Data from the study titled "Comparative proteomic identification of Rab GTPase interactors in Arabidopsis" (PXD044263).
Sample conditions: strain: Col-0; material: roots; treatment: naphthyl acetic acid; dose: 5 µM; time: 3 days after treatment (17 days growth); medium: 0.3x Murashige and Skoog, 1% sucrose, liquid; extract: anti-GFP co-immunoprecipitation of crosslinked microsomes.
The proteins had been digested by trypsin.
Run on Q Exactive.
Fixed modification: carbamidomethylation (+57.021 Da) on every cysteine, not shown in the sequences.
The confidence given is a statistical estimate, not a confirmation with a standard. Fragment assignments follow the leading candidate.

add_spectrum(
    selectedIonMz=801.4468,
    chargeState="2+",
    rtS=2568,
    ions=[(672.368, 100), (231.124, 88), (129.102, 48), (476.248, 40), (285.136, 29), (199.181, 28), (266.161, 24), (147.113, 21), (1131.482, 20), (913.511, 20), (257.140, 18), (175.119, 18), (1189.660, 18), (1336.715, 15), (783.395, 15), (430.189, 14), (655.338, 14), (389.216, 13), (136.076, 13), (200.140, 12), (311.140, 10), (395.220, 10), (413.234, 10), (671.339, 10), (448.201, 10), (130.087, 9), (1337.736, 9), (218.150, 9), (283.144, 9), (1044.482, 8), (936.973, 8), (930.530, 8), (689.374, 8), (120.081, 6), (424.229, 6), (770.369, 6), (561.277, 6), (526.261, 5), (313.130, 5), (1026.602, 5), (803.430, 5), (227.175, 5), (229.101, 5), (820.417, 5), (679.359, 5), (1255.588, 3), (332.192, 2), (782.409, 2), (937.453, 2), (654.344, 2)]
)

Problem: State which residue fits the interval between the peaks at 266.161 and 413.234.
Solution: Here the gap is 147.073, a match for phenylalanine (F) with its residue mass of 147.068.

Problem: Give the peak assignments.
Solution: 147.113 [y1 +K], 218.150 [y2 +A], 332.192 [y3 +N], 389.216 [y4 +G], 476.248 [y5 +S], 672.368 [y7 +PV], 913.511 [y9 +LQ], 1026.602 [y10 +I], 1189.660 [y11 +Y], 1336.715 [y12 +F], 266.161 [b2 +KH], 413.234 [b3 +F], 689.374 [b5 +YI], 930.530 [b7 +LQ], 129.102 [y1-18], 130.087 [y1-17], 200.140 [y2-18], 655.338 [y7-17], 782.409 [y8-18], 783.395 [y8-17], 395.220 [b3-18], 199.181 [int. IL-28], 227.175 [int. IL], 257.140 [int. HF-28], 283.144 [int. FY-28], 285.136 [int. HF], 311.140 [int. FY], 448.201 [int. HFY], 526.261 [int. PVSGNA], 120.081 [Imm-F], 136.076 [Imm-Y]

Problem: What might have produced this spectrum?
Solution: KHFYILQPVSGNAK
How sure: almost certain, 99%
Not ruled out: none

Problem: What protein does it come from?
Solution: Pleckstrin homology (PH) domain-containing protein (DL4605C, F4JNE2), residues 252 to 265; the same sequence is also encoded elsewhere (other genes: 4).

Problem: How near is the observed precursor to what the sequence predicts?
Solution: The calculated m/z equals 801.4436; accordingly, the error equals +4.0 ppm.

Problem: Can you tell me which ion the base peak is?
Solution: mz=672.368; ion=y7; description=the last 7 residues (PVSGNAK), charge 1+

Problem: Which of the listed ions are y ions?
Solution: y1, y2, y3, y4, y5, y7, y9, y10, y11 and y12.